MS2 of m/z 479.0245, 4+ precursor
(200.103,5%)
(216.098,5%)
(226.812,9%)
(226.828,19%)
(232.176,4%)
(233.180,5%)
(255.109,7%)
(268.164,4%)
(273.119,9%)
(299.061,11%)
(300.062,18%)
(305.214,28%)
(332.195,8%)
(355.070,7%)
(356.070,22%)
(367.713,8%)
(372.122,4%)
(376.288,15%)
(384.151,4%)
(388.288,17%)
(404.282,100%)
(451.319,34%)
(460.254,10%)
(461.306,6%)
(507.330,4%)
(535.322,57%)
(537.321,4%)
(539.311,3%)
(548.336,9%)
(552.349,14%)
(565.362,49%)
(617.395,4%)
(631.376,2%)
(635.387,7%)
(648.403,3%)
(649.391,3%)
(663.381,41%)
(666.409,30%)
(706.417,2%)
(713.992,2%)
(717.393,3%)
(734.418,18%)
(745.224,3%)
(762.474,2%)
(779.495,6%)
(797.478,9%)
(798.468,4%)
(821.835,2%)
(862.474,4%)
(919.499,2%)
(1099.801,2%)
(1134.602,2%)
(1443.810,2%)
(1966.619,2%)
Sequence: [TMTpro]-VMQAQGSQLTNK[TMTpro]
Certainty: 99%
PTMs: a TMTpro tag on the N-terminus and a TMTpro tag on K12
Calculated mass: 1912.0697 Da
Bond coverage: 10 of 11
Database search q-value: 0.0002
Precursor neutral mass: 1912.069 Da
Residues whose order the peaks leave open: S7-Q8
Labelled peaks:
mz,ion
200.103,QA internal
216.098,SQ internal
255.109,QGS-H2O internal
273.119,QGS internal
305.214,cleaved tag
376.288,a1
404.282,b1
451.319,y1
507.330,a2
535.322,b2
548.336,y2-NH3
565.362,y2
635.387,a3
648.403,y3-H2O
663.381,b3
666.409,y3
717.393,b4-NH3
734.418,b4
762.474,y4-NH3
779.495,y4
862.474,b5
919.499,b6

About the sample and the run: Enzyme: trypsin. MS/MS acquired on Orbitrap Fusion Lumos.